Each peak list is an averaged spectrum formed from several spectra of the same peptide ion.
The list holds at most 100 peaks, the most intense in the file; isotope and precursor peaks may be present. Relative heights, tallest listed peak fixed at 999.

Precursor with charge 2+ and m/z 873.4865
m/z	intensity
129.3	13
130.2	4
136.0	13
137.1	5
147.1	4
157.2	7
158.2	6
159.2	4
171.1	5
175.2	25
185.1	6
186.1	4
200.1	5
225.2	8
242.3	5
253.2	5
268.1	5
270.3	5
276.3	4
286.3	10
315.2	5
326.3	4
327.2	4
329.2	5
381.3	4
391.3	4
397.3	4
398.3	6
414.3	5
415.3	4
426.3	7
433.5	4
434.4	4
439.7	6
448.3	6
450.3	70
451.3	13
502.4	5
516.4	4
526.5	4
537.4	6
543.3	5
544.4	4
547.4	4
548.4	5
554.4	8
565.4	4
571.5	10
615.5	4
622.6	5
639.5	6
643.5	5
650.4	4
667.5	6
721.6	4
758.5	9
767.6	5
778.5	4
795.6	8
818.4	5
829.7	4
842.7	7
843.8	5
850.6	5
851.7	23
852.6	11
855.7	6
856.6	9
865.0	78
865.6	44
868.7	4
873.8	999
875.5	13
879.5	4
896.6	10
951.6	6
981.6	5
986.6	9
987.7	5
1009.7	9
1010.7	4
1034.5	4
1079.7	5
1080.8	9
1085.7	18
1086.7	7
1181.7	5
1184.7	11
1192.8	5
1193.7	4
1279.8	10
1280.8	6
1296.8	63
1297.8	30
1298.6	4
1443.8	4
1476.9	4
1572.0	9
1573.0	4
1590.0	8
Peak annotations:
| m/z | ion |
|---|---|
| 175.2 | y1 +R |
| 450.3 | y3 +FQ |
| 565.4 | y4 +D |
| 850.6 | y7 +IAT |
| 951.6 | y8 +T |
| 1079.7 | y9 +Q |
| 1192.8 | y10 +L |
| 1476.9 | y13 +GVQ |
| 1590.0 | y14 +L |
| 270.3 | b2 +RL |
| 327.2 | b3 +G |
| 426.3 | b4 +V |
| 554.4 | b5 +Q |
| 667.5 | b6 +L |
| 795.6 | b7 +Q |
| 896.6 | b8 +T |
| 1009.7 | b9 +I |
| 1080.8 | b10 +A |
| 1181.7 | b11 +T |
| 1296.8 | b12 +D |
| 1443.8 | b13 +F |
| 1572.0 | b14 +Q |
| 157.2 | y1-H2O |
| 286.3 | y2-NH3 |
| 547.4 | y4-H2O |
| 548.4 | y4-NH3 |
| 253.2 | b2-NH3 |
| 537.4 | b5-NH3 |
| 650.4 | b6-NH3 |
| 778.5 | b7-NH3 |
| 879.5 | b8-NH3 |
| 1279.8 | b12-NH3 |
| 242.3 | a2 |
| 398.3 | a4 |
| 526.5 | a5 |
| 639.5 | a6 |
| 767.6 | a7 |
| 981.6 | a9 |
| 451.3 | y3 iso1 |
| 1010.7 | b9 iso1 |
| 1193.7 | y10 iso1 |
| 1280.8 | b12-NH3 iso1 |
| 1297.8 | b12 iso1 |
| 1573.0 | b14 iso1 |
Putative IDs:
* RLGVQLQTIATDFQR (prob. 99%)
Modifications: none
Calculated mass: 1744.9584 Da
Residues whose order the peaks leave open: none

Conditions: Sample from Zea mays. Fragmentation type: HCD. Fragments were measured at unit resolution, so match them within 0.5 m/z.